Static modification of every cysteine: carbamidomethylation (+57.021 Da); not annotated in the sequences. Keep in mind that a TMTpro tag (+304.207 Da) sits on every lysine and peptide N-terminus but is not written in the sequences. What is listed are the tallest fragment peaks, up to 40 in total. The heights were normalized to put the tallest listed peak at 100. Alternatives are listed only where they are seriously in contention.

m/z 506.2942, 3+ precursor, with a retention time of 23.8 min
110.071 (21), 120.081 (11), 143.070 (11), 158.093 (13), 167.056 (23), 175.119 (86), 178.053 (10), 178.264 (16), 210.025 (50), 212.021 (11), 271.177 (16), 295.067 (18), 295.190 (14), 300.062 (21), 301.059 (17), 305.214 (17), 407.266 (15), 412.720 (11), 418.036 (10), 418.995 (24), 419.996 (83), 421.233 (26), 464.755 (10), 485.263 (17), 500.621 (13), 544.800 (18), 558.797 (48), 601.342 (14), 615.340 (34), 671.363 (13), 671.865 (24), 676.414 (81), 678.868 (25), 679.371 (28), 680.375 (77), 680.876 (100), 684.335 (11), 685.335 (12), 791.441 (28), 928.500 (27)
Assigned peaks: imm H 110.071 | imm F 120.081 | y_1-NH3 158.093 | y_1 175.119 | y_2-NH3 271.177 | b_2²⁺ 295.190 | cleaved tag 305.214 | b_4-NH3²⁺ 412.720 | b_4²⁺ 421.233 | y_8²⁺ 464.755 | b_6²⁺ 485.263 | parent-NH3³⁺ 500.621 | b_7²⁺ 558.797 | b_8²⁺ 615.340 | y_6 676.414 | y_7 791.441 | y_8 928.500
Peptide matches:
1) QRHDGAFLIR [very strong]
PTMs: only the fixed ones; Calculated monoisotopic mass: 1515.8595 Da; Precursor error: +0.8 ppm; Intensity explained: 43%; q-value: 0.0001; Protein's organism: Mus musculus; Precursor neutral mass: 1515.861 Da

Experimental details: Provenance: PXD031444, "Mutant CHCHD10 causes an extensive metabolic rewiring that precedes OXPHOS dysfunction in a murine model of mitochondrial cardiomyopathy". This one is from Mus musculus. Sample details: material: heart. Proteolysis was carried out with trypsin. Acquisition details: instrument Orbitrap Fusion Lumos, fragmentation HCD.